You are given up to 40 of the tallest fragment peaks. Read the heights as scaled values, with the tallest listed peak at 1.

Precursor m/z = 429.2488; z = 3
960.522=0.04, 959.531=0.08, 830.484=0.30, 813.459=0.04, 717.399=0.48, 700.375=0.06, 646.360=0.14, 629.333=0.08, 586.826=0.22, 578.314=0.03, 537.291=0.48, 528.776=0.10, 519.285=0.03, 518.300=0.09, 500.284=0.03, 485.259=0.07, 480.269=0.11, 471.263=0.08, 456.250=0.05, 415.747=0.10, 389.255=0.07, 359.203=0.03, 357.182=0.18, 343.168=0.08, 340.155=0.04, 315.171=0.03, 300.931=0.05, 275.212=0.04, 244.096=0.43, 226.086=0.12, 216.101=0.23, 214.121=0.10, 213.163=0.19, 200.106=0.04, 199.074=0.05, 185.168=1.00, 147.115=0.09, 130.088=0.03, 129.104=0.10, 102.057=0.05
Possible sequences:
1. LVNELAQENKK 0.99
Calculated mass: 1284.7038 Da; Intensity explained: 94%; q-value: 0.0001; Organism: Brochothrix thermosphacta; Neutral mass: 1284.725 Da
Peak annotations: 147.115 y1 | 275.212 y2 | 389.255 y3 | 518.300 y4 | 646.360 y5 | 717.399 y6 | 359.203 y6++ | 830.484 y7 | 415.747 y7++ | 959.531 y8 | 480.269 y8++ | 537.291 y9++ | 586.826 y10++ | 213.163 b2 | 456.250 b4 | 129.104 y1-H2O | 130.088 y1-NH3 | 629.333 y5-NH3 | 315.171 y5-NH3++ | 700.375 y6-NH3 | 813.459 y7-NH3 | 471.263 y8-H2O++ | 528.776 y9-NH3++ | 578.314 y10-NH3++ | 185.168 a2 | 200.106 internal-AQ | 214.121 internal-VN | 216.101 internal-NE-CO | 226.086 internal-NE-H2O | 244.096 internal-NE | 343.168 internal-VNE | 357.182 internal-NEL | 102.057 imm E

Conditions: Sample details: material: bacterial cells; medium: meat simulation medium; time: exponential growth phase. The protease here was trypsin. Precursors were fragmented using HCD; instrument: Q Exactive HF-X.